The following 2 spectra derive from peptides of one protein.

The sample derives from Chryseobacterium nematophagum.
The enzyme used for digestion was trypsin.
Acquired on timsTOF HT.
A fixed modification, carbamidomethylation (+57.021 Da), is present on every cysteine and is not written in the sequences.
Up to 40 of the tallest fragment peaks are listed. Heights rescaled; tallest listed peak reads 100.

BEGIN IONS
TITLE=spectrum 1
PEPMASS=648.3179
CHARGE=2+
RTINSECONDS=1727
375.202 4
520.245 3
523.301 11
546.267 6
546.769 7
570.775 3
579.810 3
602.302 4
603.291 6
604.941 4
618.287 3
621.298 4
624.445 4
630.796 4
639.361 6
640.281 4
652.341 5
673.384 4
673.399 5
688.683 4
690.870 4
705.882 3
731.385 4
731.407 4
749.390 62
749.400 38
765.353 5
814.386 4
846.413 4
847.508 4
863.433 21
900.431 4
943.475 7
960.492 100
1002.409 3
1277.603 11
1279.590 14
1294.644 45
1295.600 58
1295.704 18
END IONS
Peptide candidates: {"FGMPNPEGYRK": "very high, 99%"}
Peaks accounted for: 375.202 y6 2+ | 523.301 y4 | 546.267 y9 2+ | 546.769 y9 2+ iso1 | 603.291 internal PEGYR | 652.341 y5 | 731.385 y6-H2O | 749.390 y6 | 846.413 y7-NH3 | 863.433 y7 | 943.475 y8-NH3 | 960.492 y8

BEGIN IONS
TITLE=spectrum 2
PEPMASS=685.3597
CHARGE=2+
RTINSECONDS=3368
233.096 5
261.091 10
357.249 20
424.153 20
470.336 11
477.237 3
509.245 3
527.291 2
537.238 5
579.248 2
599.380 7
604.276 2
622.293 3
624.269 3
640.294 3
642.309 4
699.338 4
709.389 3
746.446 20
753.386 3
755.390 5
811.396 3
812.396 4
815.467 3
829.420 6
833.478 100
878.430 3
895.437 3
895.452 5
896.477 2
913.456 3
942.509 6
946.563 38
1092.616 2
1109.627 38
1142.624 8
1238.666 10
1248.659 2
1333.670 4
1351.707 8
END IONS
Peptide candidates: {"MEYLSFELPIK": "very high, 99%"}
Peaks accounted for: 233.096 a2 | 261.091 b2 | 357.249 y3 | 424.153 b3 | 470.336 y4 | 477.237 internal LSFE | 509.245 a4 | 537.238 b4 | 599.380 y5 | 624.269 b5 | 746.446 y6 | 815.467 y7-H2O | 833.478 y7 | 946.563 y8 | 1109.627 y9 | 1238.666 y10

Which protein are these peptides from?
Acetyl-coenzyme A carboxylase carboxyl transferase subunit alpha (accA, A0A3M7L618).

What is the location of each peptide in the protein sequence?
MEYLSFELPIK (1-11), FGMPNPEGYRK (129-139).

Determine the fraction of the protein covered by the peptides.
7% of the protein: 22 of 318 residues.